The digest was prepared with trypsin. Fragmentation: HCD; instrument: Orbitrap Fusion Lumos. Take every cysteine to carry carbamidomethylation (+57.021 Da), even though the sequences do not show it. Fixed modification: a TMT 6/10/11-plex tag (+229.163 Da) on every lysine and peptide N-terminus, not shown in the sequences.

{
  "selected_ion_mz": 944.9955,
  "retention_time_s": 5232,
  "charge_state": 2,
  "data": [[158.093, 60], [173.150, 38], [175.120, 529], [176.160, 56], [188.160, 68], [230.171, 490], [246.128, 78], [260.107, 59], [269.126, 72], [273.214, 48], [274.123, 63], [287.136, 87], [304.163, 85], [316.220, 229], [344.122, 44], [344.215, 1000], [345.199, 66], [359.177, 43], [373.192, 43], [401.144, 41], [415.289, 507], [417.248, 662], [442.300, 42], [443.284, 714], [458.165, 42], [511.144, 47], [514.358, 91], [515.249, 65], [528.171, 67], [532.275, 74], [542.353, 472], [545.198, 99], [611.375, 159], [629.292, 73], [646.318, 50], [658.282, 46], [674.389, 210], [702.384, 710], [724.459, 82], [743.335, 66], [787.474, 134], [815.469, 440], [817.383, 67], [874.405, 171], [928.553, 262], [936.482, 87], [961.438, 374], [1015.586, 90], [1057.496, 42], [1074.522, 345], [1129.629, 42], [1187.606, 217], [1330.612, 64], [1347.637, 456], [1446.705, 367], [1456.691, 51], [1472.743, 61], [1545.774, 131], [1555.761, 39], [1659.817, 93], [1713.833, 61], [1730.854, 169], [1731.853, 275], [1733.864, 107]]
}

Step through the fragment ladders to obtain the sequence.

The precursor ion at m/z 944.9955 carries charge 2+, so its neutral mass is 1887.976 Da.

Stepping through the y ions from the C-terminus, beginning from water plus a proton (19.018):
y1 175.120: +156.102 = R
y2 304.163: +129.043 = E
y3 417.248: +113.085 = L/I
y4 532.275: +115.027 = D
y5 646.318: +114.043 = N
y7 817.383: +171.065 = possibly G + N
y8 874.405: +57.022 = G
y9 961.438: +87.033 = S
y10 1074.522: +113.084 = L/I
y11 1187.606: +113.084 = L/I
y12 1347.637: +160.031 = C(+57.02)
y13 1446.705: +99.068 = V
y14 1545.774: +99.069 = V
Step from the last y ion to MH+: 343.21 = N with the terminal +229.16

b series | from N-terminus | start H+ (1.007):
b1 344.215: +343.208 = N with the terminal +229.16
b2 443.284: +99.069 = V
b3 542.353: +99.069 = V
b4 702.384: +160.031 = C(+57.02)
b5 815.469: +113.085 = L/I
b6 928.553: +113.084 = L/I
b7 1015.586: +87.033 = S
b(n) 1129.629: +114.043 = tentatively N, or G + G
b(n) 1472.743: +343.114 = an open gap
From the last b ion to the whole peptide (MH+ - H2O): 398.23 = an open gap

Between the cleavages of b 1129.629 and y 817.383, by the precursor mass: 57.02 = G
Between the cleavages of b 1129.629 and y 646.318, by the precursor mass: 114.04 = N

The peptide comes out as NVVCIISGGNNDIER, calculated mass 1887.968 Da. Telling L from I takes more than these masses.

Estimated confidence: 0.99
Identified fragments: 158.093 = y1-NH3; 175.120 = y1; 230.171 = cleaved tag; 246.128 = int. CI-CO; 260.107 = int. VC; 274.123 = int. CI; 287.136 = y2-NH3; 304.163 = y2; 316.220 = a1; 344.122 = int. NND; 344.215 = b1; 359.177 = int. VVC; 373.192 = int. VCI; 401.144 = int. GNND; 415.289 = a2; 417.248 = y3; 443.284 = b2; 514.358 = a3; 515.249 = y4-NH3; 532.275 = y4; 542.353 = b3; 629.292 = y5-NH3; 646.318 = y5; 674.389 = a4; 702.384 = b4; 743.335 = y6-NH3; 787.474 = a5; 815.469 = b5; 817.383 = y7; 874.405 = y8; 928.553 = b6; 936.482 = prec-NH3++; 961.438 = y9; 1015.586 = b7; 1057.496 = y10-NH3; 1074.522 = y10; 1129.629 = b9; 1187.606 = y11; 1330.612 = y12-NH3; 1347.637 = y12; 1446.705 = y13; 1472.743 = b12; 1545.774 = y14